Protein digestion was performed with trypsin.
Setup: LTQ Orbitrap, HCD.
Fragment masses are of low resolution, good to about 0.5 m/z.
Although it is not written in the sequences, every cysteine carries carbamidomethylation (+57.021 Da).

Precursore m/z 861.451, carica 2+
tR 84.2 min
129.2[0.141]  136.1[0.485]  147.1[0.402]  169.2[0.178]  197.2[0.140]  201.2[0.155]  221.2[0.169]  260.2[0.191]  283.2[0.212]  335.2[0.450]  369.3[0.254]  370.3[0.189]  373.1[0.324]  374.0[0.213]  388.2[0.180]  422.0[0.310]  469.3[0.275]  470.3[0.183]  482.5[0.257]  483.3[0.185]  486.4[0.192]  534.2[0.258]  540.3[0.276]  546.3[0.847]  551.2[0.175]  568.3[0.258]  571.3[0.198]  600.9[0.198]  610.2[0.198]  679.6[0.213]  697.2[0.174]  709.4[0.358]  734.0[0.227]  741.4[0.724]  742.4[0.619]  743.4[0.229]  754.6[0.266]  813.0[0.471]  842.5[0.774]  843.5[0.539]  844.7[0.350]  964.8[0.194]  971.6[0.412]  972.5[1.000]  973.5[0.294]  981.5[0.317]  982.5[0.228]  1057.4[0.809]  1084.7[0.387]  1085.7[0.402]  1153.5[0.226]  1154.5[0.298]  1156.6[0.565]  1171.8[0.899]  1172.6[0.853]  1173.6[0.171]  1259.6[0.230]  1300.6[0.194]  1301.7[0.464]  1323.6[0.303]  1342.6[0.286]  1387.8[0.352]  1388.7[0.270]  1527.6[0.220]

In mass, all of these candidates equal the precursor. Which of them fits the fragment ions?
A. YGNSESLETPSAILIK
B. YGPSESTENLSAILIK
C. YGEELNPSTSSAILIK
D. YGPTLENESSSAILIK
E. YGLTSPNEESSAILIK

Best fit: A

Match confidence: 0.99
Fragment annotation:
y1-H2O+ 129.2
y1+ 147.1
b2+ 221.2
y2+ 260.2
b3+ 335.2
y3+ 373.1
b4+ or y8++ 422.0
y4-NH3+ 469.3
y4+ 486.4
b5-NH3+ 534.2
b5+ 551.2
a6+ 610.2
y7+ 741.4
y8+ 842.5
y8+ isotope 843.5
y9+ 971.6
b9+ 981.5
b9+ isotope 982.5
y10+ 1084.7
y11+ 1171.8
y12+ 1300.6
y13+ 1387.8
y13+ isotope 1388.7